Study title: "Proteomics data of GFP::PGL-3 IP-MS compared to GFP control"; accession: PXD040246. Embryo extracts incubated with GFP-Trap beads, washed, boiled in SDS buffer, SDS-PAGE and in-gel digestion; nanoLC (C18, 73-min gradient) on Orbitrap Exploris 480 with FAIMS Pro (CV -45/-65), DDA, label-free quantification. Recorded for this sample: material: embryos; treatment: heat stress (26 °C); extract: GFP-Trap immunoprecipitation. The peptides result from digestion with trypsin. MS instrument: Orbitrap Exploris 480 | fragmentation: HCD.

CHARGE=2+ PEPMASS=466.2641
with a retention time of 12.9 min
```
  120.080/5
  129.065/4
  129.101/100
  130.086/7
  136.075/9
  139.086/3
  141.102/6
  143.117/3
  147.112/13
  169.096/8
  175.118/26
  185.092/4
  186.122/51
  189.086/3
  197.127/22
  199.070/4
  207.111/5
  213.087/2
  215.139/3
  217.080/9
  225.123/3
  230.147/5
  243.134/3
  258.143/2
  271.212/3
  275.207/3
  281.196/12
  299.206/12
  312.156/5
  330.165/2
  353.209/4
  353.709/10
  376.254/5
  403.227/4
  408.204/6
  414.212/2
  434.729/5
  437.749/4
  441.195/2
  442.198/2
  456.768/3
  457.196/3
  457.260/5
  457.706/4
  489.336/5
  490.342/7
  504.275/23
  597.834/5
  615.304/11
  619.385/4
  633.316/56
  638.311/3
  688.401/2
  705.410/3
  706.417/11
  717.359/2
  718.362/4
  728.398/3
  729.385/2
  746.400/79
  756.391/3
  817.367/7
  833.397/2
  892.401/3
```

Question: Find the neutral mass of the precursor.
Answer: First m/z − 1.00728, then × 2: 930.514 Da.

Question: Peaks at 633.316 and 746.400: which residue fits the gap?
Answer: The match is leucine or isoleucine (L/I): gap 113.084, residue mass 113.084.

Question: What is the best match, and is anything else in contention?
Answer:
1) GKIETLDR - confident

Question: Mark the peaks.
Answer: 169.10: b2-NH3, 175.12: y1, 186.12: b2, 197.13: internal TL-H2O, 215.14: internal TL, 225.12: internal IE-H2O, 243.13: internal IE, 271.21: a3, 281.20: b3-H2O, 299.21: b3, 312.16: internal TLD-H2O, 330.17: internal TLD, 403.23: y3, 437.75: y7 2+, 457.26: precursor-H2O 2+, 504.28: y4, 615.30: y5-H2O, 633.32: y5, 746.40: y6